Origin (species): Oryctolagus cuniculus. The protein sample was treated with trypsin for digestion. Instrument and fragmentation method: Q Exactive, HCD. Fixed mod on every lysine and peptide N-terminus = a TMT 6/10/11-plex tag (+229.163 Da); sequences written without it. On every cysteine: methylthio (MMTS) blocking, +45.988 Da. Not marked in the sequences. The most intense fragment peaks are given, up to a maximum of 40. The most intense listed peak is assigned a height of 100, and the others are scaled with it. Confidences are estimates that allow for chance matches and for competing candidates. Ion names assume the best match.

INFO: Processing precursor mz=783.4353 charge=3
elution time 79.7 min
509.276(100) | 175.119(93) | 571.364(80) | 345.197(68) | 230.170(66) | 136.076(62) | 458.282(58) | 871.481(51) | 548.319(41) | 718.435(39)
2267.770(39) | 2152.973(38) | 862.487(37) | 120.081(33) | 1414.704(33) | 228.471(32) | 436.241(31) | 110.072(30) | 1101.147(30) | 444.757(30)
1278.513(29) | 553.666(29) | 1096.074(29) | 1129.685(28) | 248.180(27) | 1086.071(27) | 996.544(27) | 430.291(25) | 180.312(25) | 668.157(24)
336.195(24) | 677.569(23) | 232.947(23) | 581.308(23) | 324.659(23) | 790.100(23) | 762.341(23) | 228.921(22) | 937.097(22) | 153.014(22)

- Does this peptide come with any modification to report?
  No, none to report.

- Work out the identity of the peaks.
  - y1, 175.12
- y4, 548.32
- y7²⁺, 444.76
- y8²⁺, 509.28
- b1, 345.20
- b2, 458.28
- b3, 571.36
- b4, 718.44
- b6, 862.49
- y7-NH3, 871.48
- y7-NH3²⁺, 436.24
- a2, 430.29
- Imm-F, 120.08
- Imm-Y, 136.08
- intact tag, 230.17

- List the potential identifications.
  * DLLFGSIVAADEPSRPIYR (99%)

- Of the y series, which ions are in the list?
  y1, y4, y7 and y8.

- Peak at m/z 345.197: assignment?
  At m/z 345.197 the ion is b1, which denotes the first residue (D), charge 1+.